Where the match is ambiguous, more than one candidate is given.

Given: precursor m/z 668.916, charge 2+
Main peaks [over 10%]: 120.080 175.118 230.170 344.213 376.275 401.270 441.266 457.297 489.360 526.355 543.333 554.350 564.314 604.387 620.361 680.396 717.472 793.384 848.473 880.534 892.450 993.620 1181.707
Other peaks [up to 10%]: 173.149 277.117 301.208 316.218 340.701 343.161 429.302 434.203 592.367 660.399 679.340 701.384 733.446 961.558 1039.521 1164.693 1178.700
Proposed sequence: (tmt)-NLYLDLK(tmt) [99%]
PTMs: a TMT 6/10/11-plex tag on the N-terminus and a TMT 6/10/11-plex tag on K7
Explained intensity: 52%
Backbone bonds with an ion: 6 of 6
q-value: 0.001
Stretches of unproven order: none
Annotated peaks: [(230.17, "tag ion"), (316.22, "a1"), (344.21, "b1"), (376.28, "y1"), (429.30, "a2"), (457.30, "b2"), (489.36, "y2"), (592.37, "a3"), (604.39, "y3"), (620.36, "b3"), (660.40, "precursor-NH3^2"), (717.47, "y4"), (733.45, "b4"), (848.47, "b5"), (880.53, "y5"), (961.56, "b6"), (993.62, "y6")]

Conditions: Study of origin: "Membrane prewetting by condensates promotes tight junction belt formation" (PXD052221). The sample under study is from Canis lupus familiaris. Sample details: strain: MDCK-II. Peptides were generated by digestion with trypsin. Acquisition instrument: Orbitrap Fusion Lumos.